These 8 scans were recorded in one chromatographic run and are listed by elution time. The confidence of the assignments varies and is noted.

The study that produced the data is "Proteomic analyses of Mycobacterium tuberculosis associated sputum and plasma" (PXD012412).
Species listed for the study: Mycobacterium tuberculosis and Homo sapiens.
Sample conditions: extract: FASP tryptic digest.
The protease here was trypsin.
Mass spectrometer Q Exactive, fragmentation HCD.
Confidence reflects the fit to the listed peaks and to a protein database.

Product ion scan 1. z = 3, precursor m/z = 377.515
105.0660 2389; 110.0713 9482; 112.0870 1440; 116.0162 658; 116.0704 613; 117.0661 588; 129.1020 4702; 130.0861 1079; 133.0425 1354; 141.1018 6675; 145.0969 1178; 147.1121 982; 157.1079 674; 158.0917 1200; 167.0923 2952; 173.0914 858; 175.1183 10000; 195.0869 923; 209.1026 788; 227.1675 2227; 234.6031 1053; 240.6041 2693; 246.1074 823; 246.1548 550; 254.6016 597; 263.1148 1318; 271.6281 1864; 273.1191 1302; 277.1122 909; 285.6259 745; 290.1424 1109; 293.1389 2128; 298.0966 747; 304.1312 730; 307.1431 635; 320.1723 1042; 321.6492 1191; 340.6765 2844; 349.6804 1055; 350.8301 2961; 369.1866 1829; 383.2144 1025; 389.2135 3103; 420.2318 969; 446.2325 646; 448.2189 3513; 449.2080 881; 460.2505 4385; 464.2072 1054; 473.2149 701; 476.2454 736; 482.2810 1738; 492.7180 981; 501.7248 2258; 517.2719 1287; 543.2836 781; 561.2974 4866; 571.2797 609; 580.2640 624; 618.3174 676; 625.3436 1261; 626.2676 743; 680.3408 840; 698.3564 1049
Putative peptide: KSC[+57.0215]H[+57.0215]TAVDR (unlikely, 35%)
Peak annotations:
175.12 → y(1)+
110.07 → imm. H
561.30 → y(5)+
460.25 → y(4)+
389.21 → y(3)+
501.72 → y(8)++
369.19 → y(6)-H2O++
112.09 → imm. R-NH3
133.04 → imm. C(cam)
273.12 → y(2)-NH3+
158.09 → y(1)-NH3+
290.14 → y(2)+
492.72 → y(8)-H2O++
277.11 → b(4)-NH3++
543.28 → y(5)-H2O+
285.63 → b(4)++
157.11 → y(1)-H2O+

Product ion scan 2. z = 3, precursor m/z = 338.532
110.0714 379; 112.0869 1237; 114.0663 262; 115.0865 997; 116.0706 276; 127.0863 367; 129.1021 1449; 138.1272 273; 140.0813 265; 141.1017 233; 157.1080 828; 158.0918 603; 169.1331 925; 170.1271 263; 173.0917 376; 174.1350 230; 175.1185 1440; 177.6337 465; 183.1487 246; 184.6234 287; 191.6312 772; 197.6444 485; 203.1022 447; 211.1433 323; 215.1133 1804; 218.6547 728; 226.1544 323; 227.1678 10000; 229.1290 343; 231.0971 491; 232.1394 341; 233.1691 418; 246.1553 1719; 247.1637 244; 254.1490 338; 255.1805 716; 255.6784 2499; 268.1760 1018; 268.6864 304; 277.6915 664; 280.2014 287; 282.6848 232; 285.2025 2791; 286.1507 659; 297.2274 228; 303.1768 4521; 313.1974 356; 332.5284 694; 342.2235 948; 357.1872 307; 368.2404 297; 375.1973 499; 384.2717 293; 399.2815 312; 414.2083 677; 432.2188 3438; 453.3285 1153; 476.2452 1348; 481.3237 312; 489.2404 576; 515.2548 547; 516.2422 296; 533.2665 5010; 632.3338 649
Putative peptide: RKPVTE[+57.0215]AR (likely, 70%)
Peak annotations:
533.27 → y(4)+
432.22 → y(3)+
285.20 → b(2)+
246.16 → y(2)+
175.12 → y(1)+
112.09 → imm. R-NH3
453.33 → a(4)+
268.18 → b(2)-NH3+
157.11 → y(1)-H2O+
191.63 → b(3)++
332.53 → parent-H2O+++
414.21 → y(3)-H2O+
632.33 → y(5)+
158.09 → y(1)-NH3+
515.25 → y(4)-H2O+
229.13 → y(2)-NH3+
481.32 → b(4)+
516.24 → y(4)-NH3+
282.68 → b(5)-H2O++

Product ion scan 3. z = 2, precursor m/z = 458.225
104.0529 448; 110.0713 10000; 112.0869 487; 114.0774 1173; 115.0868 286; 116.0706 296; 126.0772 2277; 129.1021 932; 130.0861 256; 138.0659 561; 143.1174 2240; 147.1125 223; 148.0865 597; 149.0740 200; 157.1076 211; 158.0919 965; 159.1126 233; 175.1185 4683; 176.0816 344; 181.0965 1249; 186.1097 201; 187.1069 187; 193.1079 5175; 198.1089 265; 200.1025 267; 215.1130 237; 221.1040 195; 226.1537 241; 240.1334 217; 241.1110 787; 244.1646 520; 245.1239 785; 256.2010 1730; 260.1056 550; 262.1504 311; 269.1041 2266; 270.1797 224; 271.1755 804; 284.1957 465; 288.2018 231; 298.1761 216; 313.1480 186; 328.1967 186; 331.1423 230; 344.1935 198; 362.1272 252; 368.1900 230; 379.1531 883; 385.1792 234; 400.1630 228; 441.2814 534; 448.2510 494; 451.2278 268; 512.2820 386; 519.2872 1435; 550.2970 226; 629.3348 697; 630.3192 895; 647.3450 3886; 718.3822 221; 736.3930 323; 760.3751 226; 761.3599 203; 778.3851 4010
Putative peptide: HMQASVSR (confident, 99%)
Theoretical neutral mass: 914.4392 Da | Bonds covered: 6 of 7
Peak annotations:
110.07 → imm. H
175.12 → y(1)+
778.39 → y(7)+
647.35 → y(6)+
269.10 → b(2)+
519.29 → y(5)+
158.09 → y(1)-NH3+
630.32 → y(6)-NH3+
379.15 → b(3)-H2O+
241.11 → a(2)+
245.12 → y(2)-NH3+
629.33 → y(6)-H2O+
260.11 → internal MQ
448.25 → y(4)+
112.09 → imm. R-NH3
104.05 → imm. M
262.15 → y(2)+
200.10 → internal QA
159.11 → internal SV-CO
331.14 → internal MQA
760.38 → y(7)-H2O+
157.11 → y(1)-H2O+
761.36 → y(7)-NH3+
344.19 → y(3)-NH3+
187.11 → internal SV

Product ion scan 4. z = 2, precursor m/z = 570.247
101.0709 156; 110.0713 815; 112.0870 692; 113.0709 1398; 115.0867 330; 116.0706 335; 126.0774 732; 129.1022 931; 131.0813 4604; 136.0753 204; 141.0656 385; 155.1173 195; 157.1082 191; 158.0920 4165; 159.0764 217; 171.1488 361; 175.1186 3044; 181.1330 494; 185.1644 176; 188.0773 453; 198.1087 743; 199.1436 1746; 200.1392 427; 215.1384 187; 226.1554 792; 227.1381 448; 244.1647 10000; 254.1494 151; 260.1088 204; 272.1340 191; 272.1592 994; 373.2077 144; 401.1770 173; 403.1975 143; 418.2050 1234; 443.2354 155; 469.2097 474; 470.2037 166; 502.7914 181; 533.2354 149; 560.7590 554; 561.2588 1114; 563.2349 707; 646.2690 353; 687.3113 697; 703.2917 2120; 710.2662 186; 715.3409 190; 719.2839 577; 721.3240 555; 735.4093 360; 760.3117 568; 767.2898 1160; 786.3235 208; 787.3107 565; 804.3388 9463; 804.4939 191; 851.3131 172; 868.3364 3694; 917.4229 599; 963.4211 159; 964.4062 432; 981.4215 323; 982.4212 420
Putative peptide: [+57.0215]-TITGM[+15.9949]C[+57.0215]NNR (probable, 85%)
Theoretical neutral mass: 1138.4859 Da | Bonds covered: 6 of 8
Peak annotations:
244.16 → a(2)+
804.34 → y(7)-CH4SO+
131.08 → a(1)+
158.09 → y(1)-NH3+
868.34 → y(7)+
175.12 → y(1)+
703.29 → y(6)-CH4SO+
767.29 → y(6)+
272.16 → b(2)+
563.23 → y(4)+
112.09 → imm. R-NH3
917.42 → y(8)-CH4SO+
719.28 → b(6)-H2O+
964.41 → y(8)-NH3+
646.27 → y(5)-CH4SO+
981.42 → y(8)+
159.08 → b(1)+
157.11 → y(1)-H2O+
272.13 → y(2)-NH3+
215.14 → internal IT
710.27 → y(5)+
851.31 → y(7)-NH3+
963.42 → y(8)-H2O+
254.15 → b(2)-H2O+
373.21 → b(3)+

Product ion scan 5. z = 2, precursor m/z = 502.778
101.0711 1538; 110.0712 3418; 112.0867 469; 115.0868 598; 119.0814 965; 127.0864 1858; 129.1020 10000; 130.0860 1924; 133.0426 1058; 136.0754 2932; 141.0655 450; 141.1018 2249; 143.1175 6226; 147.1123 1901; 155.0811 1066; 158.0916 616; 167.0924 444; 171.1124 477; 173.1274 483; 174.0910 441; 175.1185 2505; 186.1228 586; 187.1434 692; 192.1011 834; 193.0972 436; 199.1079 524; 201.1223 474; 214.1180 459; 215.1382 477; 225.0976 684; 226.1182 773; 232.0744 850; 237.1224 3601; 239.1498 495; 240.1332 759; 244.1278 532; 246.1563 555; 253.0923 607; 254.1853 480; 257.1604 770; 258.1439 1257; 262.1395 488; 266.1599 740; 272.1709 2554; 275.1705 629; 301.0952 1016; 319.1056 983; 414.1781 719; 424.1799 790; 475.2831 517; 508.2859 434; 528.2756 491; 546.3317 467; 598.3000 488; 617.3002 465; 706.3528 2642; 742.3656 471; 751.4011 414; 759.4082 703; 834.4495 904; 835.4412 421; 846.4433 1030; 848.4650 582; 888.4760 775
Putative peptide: [+57.0215]-LKC[+57.0215]ASLQK (probable, 90%)
Theoretical neutral mass: 1003.5485 Da | Bonds covered: 6 of 7
Peak annotations:
129.10 → y(1)-H2O+
143.12 → a(1)+
706.35 → y(6)+
130.09 → y(1)-NH3+
147.11 → y(1)+
101.07 → imm. Q
258.14 → y(2)-NH3+
133.04 → imm. C(cam)
301.10 → internal C[+57.0215]AS-H2O
319.11 → internal C[+57.0215]AS
834.45 → y(7)+
257.16 → y(2)-H2O+
275.17 → y(2)+
475.28 → y(4)+
171.11 → b(1)+
617.30 → b(5)+

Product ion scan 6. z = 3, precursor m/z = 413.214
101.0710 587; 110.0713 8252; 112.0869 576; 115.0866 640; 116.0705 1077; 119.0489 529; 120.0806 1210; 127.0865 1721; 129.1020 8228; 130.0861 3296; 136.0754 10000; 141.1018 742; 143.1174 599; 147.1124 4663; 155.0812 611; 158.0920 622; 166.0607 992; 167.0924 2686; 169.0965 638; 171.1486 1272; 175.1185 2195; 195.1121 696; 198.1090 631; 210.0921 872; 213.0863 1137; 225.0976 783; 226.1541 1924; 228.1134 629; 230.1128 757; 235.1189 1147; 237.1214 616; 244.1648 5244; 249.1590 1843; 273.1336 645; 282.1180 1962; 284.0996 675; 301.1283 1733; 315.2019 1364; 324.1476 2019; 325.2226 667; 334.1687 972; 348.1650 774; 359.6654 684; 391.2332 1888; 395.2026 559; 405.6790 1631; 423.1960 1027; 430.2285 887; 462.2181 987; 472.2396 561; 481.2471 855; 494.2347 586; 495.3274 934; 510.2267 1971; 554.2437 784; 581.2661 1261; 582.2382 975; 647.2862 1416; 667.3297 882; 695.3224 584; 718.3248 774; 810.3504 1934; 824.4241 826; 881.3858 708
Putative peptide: IYHSH[+57.0215]IDAPK (likely, 70%)
Peak annotations:
136.08 → imm. Y
110.07 → imm. H
129.10 → y(1)-H2O+
244.16 → y(2)+
147.11 → y(1)+
130.09 → y(1)-NH3+
510.23 → internal SH[+57.0215]ID
226.15 → y(2)-H2O+
249.16 → a(2)+
315.20 → y(3)+
423.20 → internal H[+57.0215]ID
462.22 → b(7)++
582.24 → internal YHSH[+57.0215]
430.23 → y(4)+
667.33 → a(5)+
481.25 → y(8)++
824.42 → y(7)+
348.17 → b(5)++
494.23 → internal H[+57.0215]IDA
695.32 → b(5)+
472.24 → y(8)-H2O++
395.20 → internal SH[+57.0215]I

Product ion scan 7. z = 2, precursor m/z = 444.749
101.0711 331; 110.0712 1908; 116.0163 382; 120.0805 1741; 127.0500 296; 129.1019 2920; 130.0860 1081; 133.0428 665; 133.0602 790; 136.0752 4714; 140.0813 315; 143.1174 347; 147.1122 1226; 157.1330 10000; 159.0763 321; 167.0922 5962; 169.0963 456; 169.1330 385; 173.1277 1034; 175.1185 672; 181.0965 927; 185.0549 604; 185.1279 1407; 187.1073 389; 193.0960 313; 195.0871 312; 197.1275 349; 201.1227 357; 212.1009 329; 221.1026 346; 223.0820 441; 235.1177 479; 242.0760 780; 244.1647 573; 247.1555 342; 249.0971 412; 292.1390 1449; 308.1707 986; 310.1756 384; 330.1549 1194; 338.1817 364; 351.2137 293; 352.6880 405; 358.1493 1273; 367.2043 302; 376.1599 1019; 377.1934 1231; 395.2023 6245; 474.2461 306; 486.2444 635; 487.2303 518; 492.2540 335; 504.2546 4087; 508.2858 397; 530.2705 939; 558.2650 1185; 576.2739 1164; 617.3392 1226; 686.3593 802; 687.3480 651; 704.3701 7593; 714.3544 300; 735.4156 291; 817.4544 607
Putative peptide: ALSIH[+57.0215]YK (likely, 75%)
Peak annotations:
157.13 → a(2)+
704.37 → y(5)+
395.20 → internal SIH[+57.0215]
136.08 → imm. Y
504.25 → y(3)+
129.10 → y(1)-H2O+
110.07 → imm. H
185.13 → b(2)+
358.15 → internal H[+57.0215]Y
377.19 → internal SIH[+57.0215]-H2O
147.11 → y(1)+
617.34 → y(4)+
330.15 → internal H[+57.0215]Y-CO
558.27 → internal SIH[+57.0215]Y
130.09 → y(1)-NH3+
173.13 → internal LS-CO
308.17 → internal IH[+57.0215]
686.36 → y(5)-H2O+
687.35 → y(5)-NH3+
486.24 → y(3)-H2O+
817.45 → y(6)+
244.16 → a(3)+
487.23 → y(3)-NH3+
352.69 → y(5)++
508.29 → internal LSIH[+57.0215]
310.18 → y(2)+
201.12 → internal LS

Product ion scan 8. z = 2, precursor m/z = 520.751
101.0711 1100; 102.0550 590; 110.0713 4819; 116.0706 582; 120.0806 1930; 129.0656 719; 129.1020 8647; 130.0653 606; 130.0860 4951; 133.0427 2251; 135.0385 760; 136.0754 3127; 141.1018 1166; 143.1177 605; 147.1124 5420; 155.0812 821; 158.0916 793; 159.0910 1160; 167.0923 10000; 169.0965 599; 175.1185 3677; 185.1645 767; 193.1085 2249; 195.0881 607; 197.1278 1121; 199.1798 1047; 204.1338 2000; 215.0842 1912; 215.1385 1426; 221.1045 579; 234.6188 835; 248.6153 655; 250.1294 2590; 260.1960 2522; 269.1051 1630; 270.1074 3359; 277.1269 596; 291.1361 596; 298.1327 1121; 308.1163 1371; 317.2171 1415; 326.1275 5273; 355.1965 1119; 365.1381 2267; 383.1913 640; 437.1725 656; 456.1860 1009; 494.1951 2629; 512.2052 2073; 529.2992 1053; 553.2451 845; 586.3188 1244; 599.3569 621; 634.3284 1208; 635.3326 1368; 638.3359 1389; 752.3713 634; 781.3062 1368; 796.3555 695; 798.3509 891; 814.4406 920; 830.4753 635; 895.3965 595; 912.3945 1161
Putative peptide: H[+57.0215]MWPGDIK (possible, 40%); alternatively [+57.0215]-HMWPGDIK (unlikely, 10%)
The site of the modification is ambiguous.
Peak annotations, assuming the first:
167.09 → a(1)+
129.10 → y(1)-H2O+
147.11 → y(1)+
326.13 → b(2)+
130.09 → y(1)-NH3+
110.07 → imm. H
270.11 → internal PGD
494.20 → b(3)-H2O+
260.20 → y(2)+
512.21 → b(3)+
308.12 → b(2)-H2O+
781.31 → b(6)+
159.09 → imm. W
298.13 → a(2)+
529.30 → y(5)+
456.19 → internal WPGD
383.19 → internal PGDI